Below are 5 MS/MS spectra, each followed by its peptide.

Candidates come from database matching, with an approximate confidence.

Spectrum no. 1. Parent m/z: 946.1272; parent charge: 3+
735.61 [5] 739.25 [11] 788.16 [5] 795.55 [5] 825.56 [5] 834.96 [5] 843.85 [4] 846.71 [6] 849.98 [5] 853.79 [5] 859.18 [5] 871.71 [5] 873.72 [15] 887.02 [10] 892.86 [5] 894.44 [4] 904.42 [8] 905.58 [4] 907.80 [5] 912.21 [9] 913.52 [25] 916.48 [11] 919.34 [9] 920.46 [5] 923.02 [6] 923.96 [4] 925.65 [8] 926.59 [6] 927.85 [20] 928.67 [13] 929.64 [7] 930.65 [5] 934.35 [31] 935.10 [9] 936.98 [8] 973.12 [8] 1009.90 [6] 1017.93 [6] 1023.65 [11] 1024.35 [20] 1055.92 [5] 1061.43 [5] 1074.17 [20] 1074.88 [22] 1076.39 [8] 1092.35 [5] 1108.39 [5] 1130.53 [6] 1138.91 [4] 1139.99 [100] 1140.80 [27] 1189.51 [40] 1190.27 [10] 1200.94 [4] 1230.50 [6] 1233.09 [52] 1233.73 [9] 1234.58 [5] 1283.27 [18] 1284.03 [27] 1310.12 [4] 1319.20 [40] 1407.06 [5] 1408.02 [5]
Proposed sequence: AEATSVMTTIEILATHSADEEYLGQR - very strong, 99%
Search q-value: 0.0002
Measured neutral mass: 2835.360 Da
Order not shown by the fragments: A1-A3, E11-I12, A14-D19, E20-R26
Marked peaks:
735.61 [5][?] 739.25 [11][y13++] 788.16 [5][?] 795.55 [5][y14++] 825.56 [5][?] 834.96 [5][?] 843.85 [4][?] 846.71 [6][?] 849.98 [5][?] 853.79 [5][?] 859.18 [5][?] 871.71 [5][?] 873.72 [15][?] 887.02 [10][?] 892.86 [5][?] 894.44 [4][y7] 904.42 [8][?] 905.58 [4][?] 907.80 [5][?] 912.21 [9][?] 913.52 [25][?] 916.48 [11][y16++] 919.34 [9][?] 920.46 [5][?] 923.02 [6][?] 923.96 [4][?] 925.65 [8][?] 926.59 [6][?] 927.85 [20][?] 928.67 [13][?] 929.64 [7][?] 930.65 [5][?] 934.35 [31][?] 935.10 [9][?] 936.98 [8][?] 973.12 [8][y17++] 1009.90 [6][?] 1017.93 [6][?] 1023.65 [11][y18++] 1024.35 [20][?] 1055.92 [5][?] 1061.43 [5][?] 1074.17 [20][y19++] 1074.88 [22][?] 1076.39 [8][?] 1092.35 [5][?] 1108.39 [5][?] 1130.53 [6][?] 1138.91 [4][?] 1139.99 [100][y20++] 1140.80 [27][?] 1189.51 [40][y21++] 1190.27 [10][?] 1200.94 [4][?] 1230.50 [6][?] 1233.09 [52][y22++] 1233.73 [9][?] 1234.58 [5][?] 1283.27 [18][y23++] 1284.03 [27][?] 1310.12 [4][?] 1319.20 [40][?] 1407.06 [5][?] 1408.02 [5][?]

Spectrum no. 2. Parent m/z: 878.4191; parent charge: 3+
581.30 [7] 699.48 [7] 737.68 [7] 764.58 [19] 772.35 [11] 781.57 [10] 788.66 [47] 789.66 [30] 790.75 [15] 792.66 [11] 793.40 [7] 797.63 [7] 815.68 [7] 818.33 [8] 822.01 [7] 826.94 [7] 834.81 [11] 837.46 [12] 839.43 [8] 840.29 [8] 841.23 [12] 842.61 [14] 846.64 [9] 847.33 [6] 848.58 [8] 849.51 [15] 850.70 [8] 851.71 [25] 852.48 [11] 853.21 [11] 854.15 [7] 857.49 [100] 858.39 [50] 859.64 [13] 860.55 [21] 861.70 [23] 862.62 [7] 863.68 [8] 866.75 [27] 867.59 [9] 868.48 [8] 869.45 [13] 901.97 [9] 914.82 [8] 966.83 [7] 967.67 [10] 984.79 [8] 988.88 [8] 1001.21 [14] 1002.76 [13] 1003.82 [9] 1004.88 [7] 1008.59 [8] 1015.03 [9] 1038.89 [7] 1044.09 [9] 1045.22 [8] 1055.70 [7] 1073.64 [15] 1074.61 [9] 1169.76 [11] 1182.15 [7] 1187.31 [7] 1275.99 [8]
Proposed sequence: DM[Oxidation]M[Oxidation]HSYYIGEVDSATLPAKPTFK - strong, 90%
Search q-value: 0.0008
Measured neutral mass: 2632.235 Da
Order not shown by the fragments: D1-H4, S5-Y7, I8-V11, S13-A14, T15-L16, P17-K23
Marked peaks:
581.30 [7][y11++] 699.48 [7][?] 737.68 [7][b12++] 764.58 [19][?] 772.35 [11][?] 781.57 [10][?] 788.66 [47][y7] 789.66 [30][y7 isotope] 790.75 [15][?] 792.66 [11][?] 793.40 [7][?] 797.63 [7][?] 815.68 [7][?] 818.33 [8][?] 822.01 [7][?] 826.94 [7][?] 834.81 [11][?] 837.46 [12][y16++] 839.43 [8][?] 840.29 [8][?] 841.23 [12][?] 842.61 [14][?] 846.64 [9][?] 847.33 [6][?] 848.58 [8][?] 849.51 [15][?] 850.70 [8][?] 851.71 [25][?] 852.48 [11][?] 853.21 [11][?] 854.15 [7][?] 857.49 [100][?] 858.39 [50][?] 859.64 [13][?] 860.55 [21][?] 861.70 [23][?] 862.62 [7][?] 863.68 [8][?] 866.75 [27][?] 867.59 [9][?] 868.48 [8][?] 869.45 [13][?] 901.97 [9][?] 914.82 [8][?] 966.83 [7][?] 967.67 [10][?] 984.79 [8][y9-H2O] 988.88 [8][?] 1001.21 [14][?] 1002.76 [13][y9] 1003.82 [9][y9 isotope] 1004.88 [7][?] 1008.59 [8][?] 1015.03 [9][?] 1038.89 [7][?] 1044.09 [9][y19++] 1045.22 [8][?] 1055.70 [7][?] 1073.64 [15][b8 or y10] 1074.61 [9][?] 1169.76 [11][?] 1182.15 [7][?] 1187.31 [7][?] 1275.99 [8][y12]

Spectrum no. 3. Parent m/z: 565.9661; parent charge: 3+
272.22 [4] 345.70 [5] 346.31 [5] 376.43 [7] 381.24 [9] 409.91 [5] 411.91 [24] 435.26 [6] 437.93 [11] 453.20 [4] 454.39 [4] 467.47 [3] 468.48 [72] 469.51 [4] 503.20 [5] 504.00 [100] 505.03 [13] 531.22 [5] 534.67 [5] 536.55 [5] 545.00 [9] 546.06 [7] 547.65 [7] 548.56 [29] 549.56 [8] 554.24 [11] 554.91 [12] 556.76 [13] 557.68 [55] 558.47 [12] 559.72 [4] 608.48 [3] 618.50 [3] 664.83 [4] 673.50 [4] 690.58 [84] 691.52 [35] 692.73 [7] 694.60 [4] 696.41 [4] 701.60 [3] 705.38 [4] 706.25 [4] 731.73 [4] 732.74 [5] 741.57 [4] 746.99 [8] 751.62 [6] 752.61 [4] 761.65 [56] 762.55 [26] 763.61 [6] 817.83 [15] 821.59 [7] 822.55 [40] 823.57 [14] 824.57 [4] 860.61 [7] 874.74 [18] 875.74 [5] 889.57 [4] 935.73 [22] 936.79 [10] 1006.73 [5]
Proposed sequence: YAM[Oxidation]LGAAGAIAPEIFGK - strong, 90%
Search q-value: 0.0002
Measured neutral mass: 1694.876 Da
Order not shown by the fragments: Y1-A2, M3-A7, P12-K17
Marked peaks:
272.22 [4][?] 345.70 [5][?] 346.31 [5][?] 376.43 [7][b8++] 381.24 [9][?] 409.91 [5][?] 411.91 [24][b9++] 435.26 [6][?] 437.93 [11][y8++] 453.20 [4][?] 454.39 [4][?] 467.47 [3][?] 468.48 [72][b10++] 469.51 [4][?] 503.20 [5][?] 504.00 [100][b11++] 505.03 [13][?] 531.22 [5][?] 534.67 [5][?] 536.55 [5][?] 545.00 [9][?] 546.06 [7][?] 547.65 [7][?] 548.56 [29][?] 549.56 [8][?] 554.24 [11][?] 554.91 [12][?] 556.76 [13][?] 557.68 [55][?] 558.47 [12][?] 559.72 [4][?] 608.48 [3][?] 618.50 [3][?] 664.83 [4][?] 673.50 [4][?] 690.58 [84][y6] 691.52 [35][y6 isotope] 692.73 [7][?] 694.60 [4][b7] 696.41 [4][?] 701.60 [3][?] 705.38 [4][?] 706.25 [4][?] 731.73 [4][y15++] 732.74 [5][?] 741.57 [4][?] 746.99 [8][?] 751.62 [6][b8] 752.61 [4][b8 isotope] 761.65 [56][y7] 762.55 [26][y7 isotope] 763.61 [6][?] 817.83 [15][?] 821.59 [7][?] 822.55 [40][b9] 823.57 [14][b9 isotope] 824.57 [4][?] 860.61 [7][?] 874.74 [18][y8] 875.74 [5][y8 isotope] 889.57 [4][?] 935.73 [22][b10] 936.79 [10][b10 isotope] 1006.73 [5][b11]

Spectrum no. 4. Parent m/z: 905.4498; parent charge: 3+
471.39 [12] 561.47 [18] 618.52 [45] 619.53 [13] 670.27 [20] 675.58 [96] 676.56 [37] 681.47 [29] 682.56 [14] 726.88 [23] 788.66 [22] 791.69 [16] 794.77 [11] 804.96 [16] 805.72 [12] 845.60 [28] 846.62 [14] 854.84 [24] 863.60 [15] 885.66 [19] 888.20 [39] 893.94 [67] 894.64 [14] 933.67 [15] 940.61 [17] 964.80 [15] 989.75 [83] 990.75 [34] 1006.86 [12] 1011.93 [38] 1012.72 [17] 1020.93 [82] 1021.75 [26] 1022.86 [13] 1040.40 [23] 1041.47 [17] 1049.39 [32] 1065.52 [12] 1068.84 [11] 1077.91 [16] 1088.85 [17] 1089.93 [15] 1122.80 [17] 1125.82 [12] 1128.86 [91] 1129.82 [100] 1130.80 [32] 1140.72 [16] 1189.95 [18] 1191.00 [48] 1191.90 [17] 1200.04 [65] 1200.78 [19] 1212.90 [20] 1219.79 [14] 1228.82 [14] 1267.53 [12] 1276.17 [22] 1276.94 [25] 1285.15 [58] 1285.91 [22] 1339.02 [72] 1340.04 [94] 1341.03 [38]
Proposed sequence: ENTLKPSDYDGGTFTVSNLGGPFGIK - strong, 90%
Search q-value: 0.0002
Measured neutral mass: 2713.328 Da
Order not shown by the fragments: E1-F14, S17-N18, P22-F23, G24-K26
Marked peaks:
471.39 [12][?] 561.47 [18][y5] 618.52 [45][y6] 619.53 [13][y6 isotope] 670.27 [20][?] 675.58 [96][y7] 676.56 [37][y7 isotope] 681.47 [29][?] 682.56 [14][?] 726.88 [23][?] 788.66 [22][y8] 791.69 [16][?] 794.77 [11][?] 804.96 [16][?] 805.72 [12][?] 845.60 [28][?] 846.62 [14][?] 854.84 [24][?] 863.60 [15][b16++] 885.66 [19][b8 or y9-NH3] 888.20 [39][?] 893.94 [67][?] 894.64 [14][?] 933.67 [15][?] 940.61 [17][?] 964.80 [15][?] 989.75 [83][y10] 990.75 [34][y10 isotope] 1006.86 [12][?] 1011.93 [38][?] 1012.72 [17][?] 1020.93 [82][b19++] 1021.75 [26][?] 1022.86 [13][?] 1040.40 [23][?] 1041.47 [17][?] 1049.39 [32][b20++] 1065.52 [12][?] 1068.84 [11][b21-H2O++] 1077.91 [16][b21++] 1088.85 [17][y11] 1089.93 [15][y11 isotope] 1122.80 [17][?] 1125.82 [12][?] 1128.86 [91][?] 1129.82 [100][?] 1130.80 [32][?] 1140.72 [16][?] 1189.95 [18][y12] 1191.00 [48][?] 1191.90 [17][?] 1200.04 [65][b23++] 1200.78 [19][?] 1212.90 [20][?] 1219.79 [14][?] 1228.82 [14][?] 1267.53 [12][?] 1276.17 [22][?] 1276.94 [25][?] 1285.15 [58][?] 1285.91 [22][?] 1339.02 [72][?] 1340.04 [94][?] 1341.03 [38][?]

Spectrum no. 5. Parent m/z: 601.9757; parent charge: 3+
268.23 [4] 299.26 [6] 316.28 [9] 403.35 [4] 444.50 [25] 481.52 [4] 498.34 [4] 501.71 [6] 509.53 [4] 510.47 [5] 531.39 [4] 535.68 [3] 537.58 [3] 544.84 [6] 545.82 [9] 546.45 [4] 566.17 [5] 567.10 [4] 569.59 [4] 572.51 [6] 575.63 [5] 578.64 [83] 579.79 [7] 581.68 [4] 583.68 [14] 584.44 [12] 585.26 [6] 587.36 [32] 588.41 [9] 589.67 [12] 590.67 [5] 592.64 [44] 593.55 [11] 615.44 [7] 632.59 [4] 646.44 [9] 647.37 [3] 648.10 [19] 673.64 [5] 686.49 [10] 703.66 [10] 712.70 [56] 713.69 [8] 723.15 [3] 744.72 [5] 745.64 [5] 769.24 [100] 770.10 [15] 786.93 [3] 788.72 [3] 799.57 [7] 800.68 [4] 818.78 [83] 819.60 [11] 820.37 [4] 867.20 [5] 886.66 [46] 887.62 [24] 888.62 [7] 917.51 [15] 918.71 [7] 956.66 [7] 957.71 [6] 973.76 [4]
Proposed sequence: APVIEYEDIKDEINR - very strong, 99%
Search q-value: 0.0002
Measured neutral mass: 1802.905 Da
Order not shown by the fragments: E7-D8, I9-K10, E12-R15
Marked peaks:
268.23 [4][b3] 299.26 [6][?] 316.28 [9][?] 403.35 [4][?] 444.50 [25][y7++] 481.52 [4][?] 498.34 [4][?] 501.71 [6][?] 509.53 [4][?] 510.47 [5][b5] 531.39 [4][y4] 535.68 [3][?] 537.58 [3][?] 544.84 [6][?] 545.82 [9][?] 546.45 [4][?] 566.17 [5][?] 567.10 [4][?] 569.59 [4][?] 572.51 [6][?] 575.63 [5][?] 578.64 [83][y14+++] 579.79 [7][?] 581.68 [4][?] 583.68 [14][?] 584.44 [12][?] 585.26 [6][?] 587.36 [32][?] 588.41 [9][?] 589.67 [12][?] 590.67 [5][?] 592.64 [44][?] 593.55 [11][?] 615.44 [7][?] 632.59 [4][?] 646.44 [9][y5] 647.37 [3][y5 isotope] 648.10 [19][y10++] 673.64 [5][b6] 686.49 [10][?] 703.66 [10][y11-H2O++] 712.70 [56][y11++] 713.69 [8][?] 723.15 [3][?] 744.72 [5][?] 745.64 [5][?] 769.24 [100][y12++] 770.10 [15][?] 786.93 [3][?] 788.72 [3][?] 799.57 [7][?] 800.68 [4][?] 818.78 [83][y13++] 819.60 [11][?] 820.37 [4][?] 867.20 [5][y14++] 886.66 [46][?] 887.62 [24][?] 888.62 [7][?] 917.51 [15][b8] 918.71 [7][b8 isotope] 956.66 [7][?] 957.71 [6][?] 973.76 [4][?]

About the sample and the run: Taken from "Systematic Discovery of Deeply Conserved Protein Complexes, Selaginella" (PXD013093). Origin (species): Selaginella moellendorffii. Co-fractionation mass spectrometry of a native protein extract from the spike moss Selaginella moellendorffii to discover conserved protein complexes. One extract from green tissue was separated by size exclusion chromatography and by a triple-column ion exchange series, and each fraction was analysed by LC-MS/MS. Digestion was done with trypsin. The instrument was Orbitrap Fusion Lumos. Fragment m/z values are accurate only to about 0.5.